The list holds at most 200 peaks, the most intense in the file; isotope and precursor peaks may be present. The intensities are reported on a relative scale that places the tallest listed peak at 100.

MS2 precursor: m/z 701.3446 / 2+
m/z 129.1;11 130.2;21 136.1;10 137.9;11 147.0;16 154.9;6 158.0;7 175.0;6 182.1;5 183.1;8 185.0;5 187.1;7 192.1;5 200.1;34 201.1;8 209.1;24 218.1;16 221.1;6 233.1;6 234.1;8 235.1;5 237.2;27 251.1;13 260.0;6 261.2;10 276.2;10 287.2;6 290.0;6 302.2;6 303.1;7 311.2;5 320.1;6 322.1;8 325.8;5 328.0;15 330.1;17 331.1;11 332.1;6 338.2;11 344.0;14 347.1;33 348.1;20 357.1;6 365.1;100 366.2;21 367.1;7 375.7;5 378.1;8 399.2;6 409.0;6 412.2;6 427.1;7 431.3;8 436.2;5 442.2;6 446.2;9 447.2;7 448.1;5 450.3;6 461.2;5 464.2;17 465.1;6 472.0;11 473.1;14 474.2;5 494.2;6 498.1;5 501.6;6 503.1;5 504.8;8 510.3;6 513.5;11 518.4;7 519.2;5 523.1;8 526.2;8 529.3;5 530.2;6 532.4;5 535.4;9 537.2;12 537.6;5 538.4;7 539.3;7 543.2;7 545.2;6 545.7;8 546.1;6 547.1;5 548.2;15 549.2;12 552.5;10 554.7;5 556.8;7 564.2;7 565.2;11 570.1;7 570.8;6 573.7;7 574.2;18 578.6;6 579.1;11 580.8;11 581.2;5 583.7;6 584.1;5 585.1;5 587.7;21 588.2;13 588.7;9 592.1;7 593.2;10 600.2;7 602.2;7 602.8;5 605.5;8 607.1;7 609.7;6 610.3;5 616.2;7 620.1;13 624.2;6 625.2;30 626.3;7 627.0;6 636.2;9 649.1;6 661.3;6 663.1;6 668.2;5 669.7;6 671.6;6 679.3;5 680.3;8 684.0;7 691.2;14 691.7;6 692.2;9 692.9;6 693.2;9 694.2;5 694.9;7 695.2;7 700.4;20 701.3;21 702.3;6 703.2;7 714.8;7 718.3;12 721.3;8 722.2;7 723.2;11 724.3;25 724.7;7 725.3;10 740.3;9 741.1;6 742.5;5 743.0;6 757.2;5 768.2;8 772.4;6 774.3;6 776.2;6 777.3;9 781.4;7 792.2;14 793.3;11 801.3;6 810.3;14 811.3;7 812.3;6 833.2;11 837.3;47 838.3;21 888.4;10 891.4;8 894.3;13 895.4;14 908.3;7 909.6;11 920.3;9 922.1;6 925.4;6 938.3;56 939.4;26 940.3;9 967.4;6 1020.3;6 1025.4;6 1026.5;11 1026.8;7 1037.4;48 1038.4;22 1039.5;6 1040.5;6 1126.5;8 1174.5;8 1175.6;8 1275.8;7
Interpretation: NLHVTPDMEFAK 0.99
PTMs: none
Calculated monoisotopic mass: 1400.6758 Da
Matched intensity: 30%
Backbone bonds with an ion: 8 of 11
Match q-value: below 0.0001
Source protein: Aldehyde decarbonylase (Tery_2280, Q112R8)
Location: 93-104
Taxon: Trichodesmium erythraeum
Precursor neutral mass: 1400.675 Da
Matched peaks: 147.0 -> y1 +K, 218.1 -> y2 +A, 494.2 -> y4 +EF, 625.2 -> y5 +M, 740.3 -> y6 +D, 837.3 -> y7 +P, 938.3 -> y8 +T, 1174.5 -> y10 +HV, 587.7 -> y10++, 464.2 -> b4, 565.2 -> b5 +T, 777.3 -> b7 +PD, 908.3 -> b8 +M, 723.2 -> y6-NH3, 920.3 -> y8-H2O, 446.2 -> b4-H2O, 548.2 -> b5-NH3, 891.4 -> b8-NH3, 200.1 -> a2, 436.2 -> a4, 537.2 -> a5, 347.1 -> b3-H2O or y3-H2O, 365.1 -> y3 or b3, 1037.4 -> y9 or b9, 465.1 -> b4 13C, 626.3 -> y5 13C, 838.3 -> y7 13C, 939.4 -> y8 13C, 1175.6 -> y10 13C

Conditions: The sample derives from Trichodesmium erythraeum IMS101. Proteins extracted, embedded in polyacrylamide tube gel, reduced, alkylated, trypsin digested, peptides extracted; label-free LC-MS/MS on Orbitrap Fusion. Proteolysis: trypsin. Acquired on Orbitrap Fusion. Fragment masses are of low resolution, good to about 0.5 m/z.